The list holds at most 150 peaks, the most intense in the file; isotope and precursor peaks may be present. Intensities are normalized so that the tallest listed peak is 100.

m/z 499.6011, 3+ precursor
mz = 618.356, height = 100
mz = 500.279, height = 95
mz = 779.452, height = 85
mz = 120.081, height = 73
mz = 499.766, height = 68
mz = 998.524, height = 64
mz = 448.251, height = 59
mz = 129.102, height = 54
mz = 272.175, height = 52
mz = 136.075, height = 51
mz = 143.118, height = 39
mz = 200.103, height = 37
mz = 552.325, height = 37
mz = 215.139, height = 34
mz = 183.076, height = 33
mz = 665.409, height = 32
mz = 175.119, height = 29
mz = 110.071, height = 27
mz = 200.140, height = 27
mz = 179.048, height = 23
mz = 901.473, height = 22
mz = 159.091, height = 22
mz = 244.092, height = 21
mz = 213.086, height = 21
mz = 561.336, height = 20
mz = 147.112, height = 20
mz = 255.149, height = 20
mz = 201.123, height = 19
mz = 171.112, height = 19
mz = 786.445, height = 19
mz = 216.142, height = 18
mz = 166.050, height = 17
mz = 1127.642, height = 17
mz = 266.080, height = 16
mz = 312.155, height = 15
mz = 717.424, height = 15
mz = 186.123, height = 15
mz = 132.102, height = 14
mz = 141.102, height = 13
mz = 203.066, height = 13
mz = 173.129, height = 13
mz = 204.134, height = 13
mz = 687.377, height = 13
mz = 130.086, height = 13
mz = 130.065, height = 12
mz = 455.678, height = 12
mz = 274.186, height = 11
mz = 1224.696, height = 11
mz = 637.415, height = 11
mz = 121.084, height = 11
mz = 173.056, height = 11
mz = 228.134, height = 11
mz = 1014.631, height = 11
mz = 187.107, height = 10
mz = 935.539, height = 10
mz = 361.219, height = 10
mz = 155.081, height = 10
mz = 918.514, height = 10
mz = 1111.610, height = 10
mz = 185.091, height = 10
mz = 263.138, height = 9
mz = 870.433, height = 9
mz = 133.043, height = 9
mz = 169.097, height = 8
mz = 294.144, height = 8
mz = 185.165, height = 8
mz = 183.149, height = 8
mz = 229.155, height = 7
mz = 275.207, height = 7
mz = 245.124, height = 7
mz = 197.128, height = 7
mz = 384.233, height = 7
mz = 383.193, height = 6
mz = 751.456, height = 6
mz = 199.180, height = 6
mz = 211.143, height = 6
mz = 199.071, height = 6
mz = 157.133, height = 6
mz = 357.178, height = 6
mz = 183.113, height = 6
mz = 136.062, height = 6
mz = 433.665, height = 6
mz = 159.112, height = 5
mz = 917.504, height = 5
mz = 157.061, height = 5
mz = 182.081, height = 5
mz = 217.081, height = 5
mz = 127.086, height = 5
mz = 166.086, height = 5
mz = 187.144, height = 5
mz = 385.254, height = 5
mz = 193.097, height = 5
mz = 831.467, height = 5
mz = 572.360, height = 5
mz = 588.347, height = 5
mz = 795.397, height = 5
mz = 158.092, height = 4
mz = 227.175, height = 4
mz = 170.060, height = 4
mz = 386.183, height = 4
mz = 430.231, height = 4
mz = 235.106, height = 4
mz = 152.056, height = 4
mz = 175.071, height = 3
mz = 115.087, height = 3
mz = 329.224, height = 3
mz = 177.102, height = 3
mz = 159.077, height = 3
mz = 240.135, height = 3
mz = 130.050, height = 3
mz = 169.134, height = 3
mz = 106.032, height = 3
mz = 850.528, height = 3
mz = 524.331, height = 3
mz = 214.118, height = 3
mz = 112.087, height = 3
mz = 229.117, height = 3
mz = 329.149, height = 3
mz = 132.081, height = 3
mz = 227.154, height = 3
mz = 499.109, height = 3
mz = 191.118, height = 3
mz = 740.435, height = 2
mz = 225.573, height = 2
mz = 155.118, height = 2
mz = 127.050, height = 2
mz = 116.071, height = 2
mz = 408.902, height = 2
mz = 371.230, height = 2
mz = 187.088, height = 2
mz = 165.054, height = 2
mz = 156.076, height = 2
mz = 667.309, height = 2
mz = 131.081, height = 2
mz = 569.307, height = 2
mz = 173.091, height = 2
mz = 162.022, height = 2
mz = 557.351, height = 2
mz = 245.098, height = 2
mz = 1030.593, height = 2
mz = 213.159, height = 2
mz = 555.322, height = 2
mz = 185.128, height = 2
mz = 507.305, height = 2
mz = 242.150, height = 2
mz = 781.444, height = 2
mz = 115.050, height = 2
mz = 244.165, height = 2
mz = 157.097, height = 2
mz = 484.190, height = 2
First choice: AQWLPDVTRPEGK
Certainty: high
Elemental formula: C67H105N19O20; Mass error: +2.1 ppm; Cleavages seen: 9 of 12; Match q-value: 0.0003; From protein: Histone-binding protein RBBP4 (Rbbp4, Q60972); Species: Mus musculus; Measured neutral mass: 1495.781 Da
Peak labels: 112.09: imm. R-NH3, 129.10: y1-H2O, 130.09: y1-NH3, 147.11: y1, 159.09: imm. W, 183.08: b2-NH3, 186.12: y2-H2O, 187.11: y2-NH3, 200.10: b2, 204.13: y2, 386.18: b3, 430.23: y4, 569.31: y5-NH3, 687.38: y6, 786.45: y7, 901.47: y8, 998.52: y9, 1111.61: y10

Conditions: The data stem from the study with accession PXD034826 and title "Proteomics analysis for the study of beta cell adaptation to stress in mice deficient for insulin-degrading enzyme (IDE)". The sample originates from Mus musculus. Digest: trypsin. Tandem mass spectra were obtained on timsTOF. Charge deconvolution was applied to those fragments whose charge was readable.